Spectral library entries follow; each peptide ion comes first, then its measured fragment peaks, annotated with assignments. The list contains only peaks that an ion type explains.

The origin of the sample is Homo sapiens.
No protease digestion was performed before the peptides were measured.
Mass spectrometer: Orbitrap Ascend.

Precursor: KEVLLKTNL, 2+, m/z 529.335
[132.102,0.02] = y1
[229.119,0.02] = y2-NH3
[240.134,0.06] = b2-H2O
[258.146,0.02] = b2
[339.204,0.02] = b3-H2O
[340.188,0.01] = b3-NH3
[347.194,0.02] = y3
[357.214,0.01] = b3
[458.262,0.02] = y4-NH3
[475.289,0.06] = y4
[555.387,0.02] = a5
[583.383,0.06] = b5
[588.374,0.06] = y5
[684.430,0.02] = y6-NH3
[701.459,0.07] = y6
[711.480,0.02] = b6
[783.498,0.02] = y7-NH3
[800.524,0.12] = y7
[911.561,0.06] = y8-H2O
[929.572,0.09] = y8
[1057.663,1.00] = precursor
Match confidence: 99%